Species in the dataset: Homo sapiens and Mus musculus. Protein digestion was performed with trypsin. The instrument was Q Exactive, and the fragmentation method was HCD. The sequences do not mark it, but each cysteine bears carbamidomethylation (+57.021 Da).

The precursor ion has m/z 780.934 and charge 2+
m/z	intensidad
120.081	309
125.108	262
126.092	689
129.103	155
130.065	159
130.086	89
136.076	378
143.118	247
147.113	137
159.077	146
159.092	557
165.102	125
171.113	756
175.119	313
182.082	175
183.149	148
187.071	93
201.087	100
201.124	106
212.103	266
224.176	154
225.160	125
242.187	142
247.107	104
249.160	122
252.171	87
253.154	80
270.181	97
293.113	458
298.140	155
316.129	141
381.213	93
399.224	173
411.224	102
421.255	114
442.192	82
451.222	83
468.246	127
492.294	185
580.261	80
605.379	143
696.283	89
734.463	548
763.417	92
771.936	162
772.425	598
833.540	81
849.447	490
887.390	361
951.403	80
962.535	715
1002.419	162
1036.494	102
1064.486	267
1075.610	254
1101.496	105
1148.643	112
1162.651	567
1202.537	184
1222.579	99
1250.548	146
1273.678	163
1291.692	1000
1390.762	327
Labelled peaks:
1291.692	y11
171.113	b1
962.535	y8
772.425	prec-NH3++
1162.651	y10
849.447	y7
1390.762	y12
175.119	y1
120.081	immonium F
1075.610	y9
143.118	a1
492.294	y4
399.224	b3
1273.678	y11-H2O
771.936	prec-H2O++
605.379	y5
242.187	a2
468.246	b4-H2O
421.255	y3
201.124	internal SL
270.181	b2
381.213	b3-H2O
252.171	b2-H2O
253.154	b2-NH3
Match: (ac)-KVESLLDELAFVR
Confidence in the match: 90%
Elemental formula: C71H117N17O22
Intensity explained: 49%
Bond coverage: 10 of 12
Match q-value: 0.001
Measured neutral mass: 1559.853 Da
Order not shown by the fragments: D7-E8, F11-V12